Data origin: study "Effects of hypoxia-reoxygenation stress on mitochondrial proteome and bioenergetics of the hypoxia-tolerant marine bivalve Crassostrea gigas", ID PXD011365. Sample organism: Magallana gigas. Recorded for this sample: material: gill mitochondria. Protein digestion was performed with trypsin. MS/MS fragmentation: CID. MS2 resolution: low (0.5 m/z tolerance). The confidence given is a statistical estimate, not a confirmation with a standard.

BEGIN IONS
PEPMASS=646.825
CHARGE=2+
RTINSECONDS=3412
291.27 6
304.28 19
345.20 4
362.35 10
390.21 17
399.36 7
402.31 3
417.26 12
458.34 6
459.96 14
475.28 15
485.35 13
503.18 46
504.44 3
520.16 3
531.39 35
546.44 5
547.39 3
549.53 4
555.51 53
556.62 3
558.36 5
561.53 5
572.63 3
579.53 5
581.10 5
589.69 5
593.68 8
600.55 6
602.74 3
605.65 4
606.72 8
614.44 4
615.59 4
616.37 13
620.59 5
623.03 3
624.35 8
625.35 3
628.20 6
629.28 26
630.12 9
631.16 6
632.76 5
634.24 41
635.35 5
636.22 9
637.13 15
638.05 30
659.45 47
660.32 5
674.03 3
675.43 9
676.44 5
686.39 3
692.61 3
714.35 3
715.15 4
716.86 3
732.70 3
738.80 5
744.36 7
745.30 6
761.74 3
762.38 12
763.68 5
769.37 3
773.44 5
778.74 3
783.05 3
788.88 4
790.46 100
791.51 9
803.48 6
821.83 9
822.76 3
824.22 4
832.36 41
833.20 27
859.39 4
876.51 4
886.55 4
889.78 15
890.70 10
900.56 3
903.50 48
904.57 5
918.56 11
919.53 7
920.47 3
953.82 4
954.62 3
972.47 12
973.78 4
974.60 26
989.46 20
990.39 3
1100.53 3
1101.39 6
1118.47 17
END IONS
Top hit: GGGFALMQNIER
Reliability: near certain
Modified residues: none | Neutral mass: 1291.635 Da | Residues whose order the peaks leave open: G1-F4
Peak assignments: 304.28 is y2 +ER, 417.26 is y3 +I, 531.39 is y4 +N, 659.45 is y5 +Q, 790.46 is y6 +M, 903.50 is y7 +L, 974.60 is y8 +A, 390.21 is b5, 503.18 is b6 +L, 634.24 is b7 +M, 762.38 is b8 +Q, 876.51 is b9 +N, 989.46 is b10 +I, 1118.47 is b11 +E, 485.35 is b6-H2O, 616.37 is b7-H2O, 744.36 is b8-H2O, 859.39 is b9-NH3, 972.47 is b10-NH3, 1100.53 is b11-H2O, 291.27 is a4, 362.35 is a5, 475.28 is a6, 638.05 is prec-H2O(2+), 635.35 is b7 M+1, 660.32 is y5 M+1, 791.51 is y6 M+1, 904.57 is y7 M+1, 990.39 is b10 M+1